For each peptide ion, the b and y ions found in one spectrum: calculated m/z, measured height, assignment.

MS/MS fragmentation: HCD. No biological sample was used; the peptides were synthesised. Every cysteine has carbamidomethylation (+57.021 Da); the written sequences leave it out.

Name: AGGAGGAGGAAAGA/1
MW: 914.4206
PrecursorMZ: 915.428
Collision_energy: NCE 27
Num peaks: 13
257.124 10 b4
289.151 9 y4
314.146 10 b5
360.188 8 y5
371.167 28 b6
442.204 27 b7
499.226 12 b8
545.268 25 y8
556.247 60 b9
627.284 100 b10
698.322 100 b11
730.348 16 y11
826.380 65 b13

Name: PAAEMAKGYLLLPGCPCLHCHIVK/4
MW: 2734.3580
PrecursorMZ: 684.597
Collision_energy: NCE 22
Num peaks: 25
147.113 6 y1
169.097 7 b2
240.134 3 b3
246.181 2 y2
369.177 5 b4
493.234 19 y12+++
500.217 1 b5
516.763 7 b10++
530.928 3 y13+++
571.254 9 b6
573.305 22 b11++
582.294 2 y9++
629.847 36 b12++
662.310 2 y10++
679.679 8 y17+++
690.820 4 y11++
699.349 3 b7
739.347 100 y12++
789.737 4 y20+++
795.889 13 y13++
852.431 7 y14++
856.430 9 y22+++
880.109 6 y23+++
1145.602 5 b11
1258.686 3 b12

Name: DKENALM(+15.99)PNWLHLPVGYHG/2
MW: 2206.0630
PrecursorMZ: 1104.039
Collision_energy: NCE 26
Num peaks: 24
213.098 28 y2
376.162 6 y3
433.183 21 y4
532.251 6 y5
558.252 6 b5
629.304 100 y6
671.336 17 b6
742.388 27 y7
818.371 46 b7
879.447 21 y8
917.956 13 y16++
982.478 12 y17++
992.531 14 y9
1029.467 5 b9
1046.525 15 y18++
1066.523 18 b18++
1178.611 6 y10
1215.546 5 b10
1328.630 5 b11
1389.706 71 y12
1465.689 15 b12
1536.742 15 y13
1578.773 29 b13
1649.826 6 y14

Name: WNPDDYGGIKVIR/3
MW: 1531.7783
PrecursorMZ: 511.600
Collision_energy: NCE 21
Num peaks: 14
175.119 1 y1
288.203 1 y2
301.130 16 b2
371.750 1 y7++
387.271 1 y3
453.282 2 y8++
510.795 2 y9++
515.366 1 y4
568.309 2 y10++
616.835 100 y11++
673.857 7 y12++
679.841 1 b12++
742.493 1 y7
905.557 1 y8

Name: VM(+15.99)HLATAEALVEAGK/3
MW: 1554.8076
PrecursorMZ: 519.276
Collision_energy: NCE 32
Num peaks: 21
147.113 36 y1
204.134 24 y2
275.171 36 y3
308.687 9 y6++
335.173 9 b6++
370.692 5 b7++
384.170 17 b3
404.214 54 y4
435.213 17 b8++
470.731 8 b9++
497.254 20 b4
503.282 100 y5
568.291 27 b5
616.366 63 y6
669.339 20 b6
687.404 54 y7
740.376 21 b7
816.446 22 y8
869.419 22 b8
887.483 7 y9
940.456 26 b9

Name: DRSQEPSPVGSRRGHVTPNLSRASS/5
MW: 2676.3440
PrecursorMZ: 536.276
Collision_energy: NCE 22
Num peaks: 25
106.050 9 y1
193.082 2 y2
254.130 2 y5++
272.135 2 b2
308.638 13 b5++
310.672 8 y6++
357.164 2 b6++
400.680 6 b7++
416.220 38 y8++
420.220 12 y4
487.226 17 b4
507.252 59 y5
516.278 11 y10++
549.608 2 b15+++
582.631 4 b16+++
616.314 82 b17+++
620.336 18 y6
626.673 13 y18+++
655.684 3 y19+++
686.679 100 b19+++
688.035 42 y20+++
724.374 9 b20+++
734.379 4 y7
800.353 2 b7
831.432 2 y8